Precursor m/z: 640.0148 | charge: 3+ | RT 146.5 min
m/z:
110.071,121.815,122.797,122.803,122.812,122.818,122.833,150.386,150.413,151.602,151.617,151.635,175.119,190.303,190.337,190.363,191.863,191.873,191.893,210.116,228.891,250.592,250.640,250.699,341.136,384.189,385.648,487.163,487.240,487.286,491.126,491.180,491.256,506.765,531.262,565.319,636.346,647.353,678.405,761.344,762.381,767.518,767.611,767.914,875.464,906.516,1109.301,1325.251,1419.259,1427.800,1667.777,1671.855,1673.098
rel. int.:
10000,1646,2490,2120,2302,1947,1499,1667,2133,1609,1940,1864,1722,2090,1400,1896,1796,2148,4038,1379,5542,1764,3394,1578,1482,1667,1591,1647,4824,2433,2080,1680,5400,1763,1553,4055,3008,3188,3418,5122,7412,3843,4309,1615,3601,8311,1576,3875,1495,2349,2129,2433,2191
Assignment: (tmt)-FTSILDHLDVFPER
Chance of being right: 99%
PTMs: a TMT 6/10/11-plex tag on the N-terminus | Mass error: +1.4 ppm | Share of listed intensity explained: 33% | Observed mass: 1917.023 Da
Fragment assignments: immonium H 110.071 | b6 906.516 | y6 762.381 | b3 565.319 | y7 875.464 | b4 678.405 | y5 647.353 | b9^2 636.346 | y8^2 506.765 | y1 175.119 | y3-NH3 384.189 | y4-NH3 531.262

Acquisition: Taxonomy: Lacticaseibacillus rhamnosus. Experimental condition: strain: BS-Pro-8 (KCTC 15876BP); material: bacterial vesicles (extracellular vesicles and cell-derived vesicles, pooled); method: TMT 6-plex, nano-LC C18, Orbitrap Exploris 480; tmt channels: extracellular vesicles and cell-derived vesicles. Proteolytic enzyme: trypsin. Peptides were fragmented with HCD.